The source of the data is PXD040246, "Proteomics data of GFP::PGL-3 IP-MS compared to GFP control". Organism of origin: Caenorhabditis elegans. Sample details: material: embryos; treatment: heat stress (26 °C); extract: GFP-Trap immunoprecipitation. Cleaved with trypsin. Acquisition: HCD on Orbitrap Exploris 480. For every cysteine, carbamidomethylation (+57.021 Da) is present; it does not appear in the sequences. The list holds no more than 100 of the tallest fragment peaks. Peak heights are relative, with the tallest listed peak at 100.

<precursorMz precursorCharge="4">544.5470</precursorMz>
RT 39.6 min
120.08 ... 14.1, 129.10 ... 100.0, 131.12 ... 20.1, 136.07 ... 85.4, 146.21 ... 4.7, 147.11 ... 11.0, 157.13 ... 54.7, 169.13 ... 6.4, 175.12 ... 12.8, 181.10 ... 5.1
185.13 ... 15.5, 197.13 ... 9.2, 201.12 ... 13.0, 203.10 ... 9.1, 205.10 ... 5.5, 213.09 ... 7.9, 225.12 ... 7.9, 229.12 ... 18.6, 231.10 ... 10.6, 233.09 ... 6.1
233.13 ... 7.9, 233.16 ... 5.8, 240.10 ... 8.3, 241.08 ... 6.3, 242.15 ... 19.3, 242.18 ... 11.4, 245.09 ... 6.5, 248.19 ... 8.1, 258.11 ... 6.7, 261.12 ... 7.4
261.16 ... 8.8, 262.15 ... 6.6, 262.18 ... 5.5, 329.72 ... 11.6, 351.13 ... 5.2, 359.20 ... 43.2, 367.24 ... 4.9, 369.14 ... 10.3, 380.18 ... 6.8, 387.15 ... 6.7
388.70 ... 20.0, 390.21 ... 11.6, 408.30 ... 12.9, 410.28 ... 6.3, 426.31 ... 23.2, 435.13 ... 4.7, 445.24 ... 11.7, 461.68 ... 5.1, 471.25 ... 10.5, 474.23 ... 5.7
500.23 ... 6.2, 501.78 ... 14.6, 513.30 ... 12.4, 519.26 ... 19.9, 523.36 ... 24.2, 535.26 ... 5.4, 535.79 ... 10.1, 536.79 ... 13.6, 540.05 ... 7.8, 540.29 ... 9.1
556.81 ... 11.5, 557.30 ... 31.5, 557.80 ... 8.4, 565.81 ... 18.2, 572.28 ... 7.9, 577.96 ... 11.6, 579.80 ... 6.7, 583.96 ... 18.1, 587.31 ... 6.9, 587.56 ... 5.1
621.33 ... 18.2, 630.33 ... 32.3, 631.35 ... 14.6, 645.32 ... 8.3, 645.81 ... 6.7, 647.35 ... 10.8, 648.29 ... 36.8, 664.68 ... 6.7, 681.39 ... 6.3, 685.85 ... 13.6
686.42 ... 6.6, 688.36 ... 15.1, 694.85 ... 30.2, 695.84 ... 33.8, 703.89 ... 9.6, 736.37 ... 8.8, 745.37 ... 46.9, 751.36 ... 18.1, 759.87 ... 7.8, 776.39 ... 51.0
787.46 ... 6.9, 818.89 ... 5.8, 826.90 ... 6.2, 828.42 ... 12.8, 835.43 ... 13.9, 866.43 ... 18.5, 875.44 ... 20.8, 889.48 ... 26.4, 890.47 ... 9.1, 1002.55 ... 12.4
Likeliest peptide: ALKLPYTEEQLIKEEQSR 0.99
Chemical formula: C96H159N25O32 | Precursor error: +0.3 ppm | Intensity explained: 59% | Bonds covered: 15 of 17 | Source protein: RNA-binding protein RO60 (rop-1, Q27274) | Residues: 312-329 | Organism: Caenorhabditis elegans | Stretches of unproven order: A1-L2, K3-L4
Annotation: 136.07 [Y immonium], 157.13 [a2], 175.12 [y1], 185.13 [b2], 203.10 [int(TE-CO)], 213.09 [int(TE-H2O)], 231.10 [int(TE)], 233.13 [int(PY-CO)], 240.10 [int(EQ-H2O)], 242.15 [int(QL)], 242.18 [int(LK)], 258.11 [int(EQ)], 261.12 [int(PY)], 262.15 [y2], 262.18 [b5 2+], 369.14 [int(EEQ-H2O)], 380.18 [y6-NH3 2+], 387.15 [int(EEQ)], 388.70 [y6 2+], 390.21 [y3], 408.30 [b4-H2O], 426.31 [b4], 445.24 [y7 2+], 500.23 [int(EEQL)], 501.78 [y8 2+], 519.26 [y4], 523.36 [b5], 540.05 [prec-H2O 4+], 540.29 [prec-NH3 4+], 556.81 [y9-H2O 2+], 557.30 [y9-NH3 2+], 565.81 [y9 2+], 583.96 [y14 3+], 587.31 [b10 2+], 621.33 [y10-H2O 2+], 630.33 [y10 2+], 648.29 [y5], 685.85 [y11-H2O 2+], 686.42 [b6], 694.85 [y11 2+], 736.37 [y12-H2O 2+], 745.37 [y12 2+], 776.39 [y6], 787.46 [b7], 826.90 [y13 2+], 866.43 [y14-H2O 2+], 875.44 [y14 2+], 889.48 [y7], 1002.55 [y8]